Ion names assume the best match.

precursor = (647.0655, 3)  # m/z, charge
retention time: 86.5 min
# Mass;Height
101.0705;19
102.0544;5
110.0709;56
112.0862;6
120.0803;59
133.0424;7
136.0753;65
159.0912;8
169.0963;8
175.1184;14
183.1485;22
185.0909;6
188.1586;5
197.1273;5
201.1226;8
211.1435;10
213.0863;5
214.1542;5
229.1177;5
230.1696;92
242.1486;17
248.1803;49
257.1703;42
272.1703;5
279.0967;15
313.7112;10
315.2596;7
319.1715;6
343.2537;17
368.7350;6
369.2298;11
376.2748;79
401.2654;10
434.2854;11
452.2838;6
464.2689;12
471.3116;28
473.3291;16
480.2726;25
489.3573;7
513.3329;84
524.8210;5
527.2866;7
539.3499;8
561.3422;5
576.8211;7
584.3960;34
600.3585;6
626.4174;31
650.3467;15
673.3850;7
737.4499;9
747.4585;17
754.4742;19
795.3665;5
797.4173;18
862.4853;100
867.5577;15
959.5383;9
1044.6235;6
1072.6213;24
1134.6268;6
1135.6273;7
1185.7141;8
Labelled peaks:
y1: 376.2748
y2: 513.3329
y2 2+: 257.1703
y3: 626.4174
y3 2+: 313.7112
y4: 754.4742
y5: 867.5577
y5 2+: 434.2854
y7 2+: 539.3499
b1: 343.2537
b2: 471.3116
b3: 584.3960
b4: 747.4585
b5: 862.4853
b6: 959.5383
b7: 1072.6213
b8: 1185.7141
y4-NH3: 737.4499
y4-NH3 2+: 369.2298
a1: 315.2596
a7: 1044.6235
internal PI-CO: 183.1485
internal DP-CO: 185.0909
internal PI: 211.1435
internal DP: 213.0863
internal QL-CO: 214.1542
internal QL: 242.1486
internal YD: 279.0967
internal PILQ: 452.2838
imm Q: 101.0705
imm H: 110.0709
imm Y: 136.0753
intact tag: 230.1696
Rank 1: (tmt)-IQLYDPILQIHK(tmt) (prob. 99%)
Modifications: a TMT 6/10/11-plex tag on the N-terminus and a TMT 6/10/11-plex tag on K12; Theoretical neutral mass: 1938.1708 Da; Protein match: Lipopolysaccharide-binding protein (LBP, Q2TBI0); Residues: 456-467; Organism: Bos taurus

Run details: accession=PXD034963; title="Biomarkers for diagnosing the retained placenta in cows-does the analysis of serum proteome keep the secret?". Derived from Bos taurus. Sample conditions: material: serum; time: 12-24 h after calving; mixed groups: retained placenta and physiologic puerperium samples plus pooled internal standard. Proteolytic enzyme: trypsin. MS instrument: Q Exactive.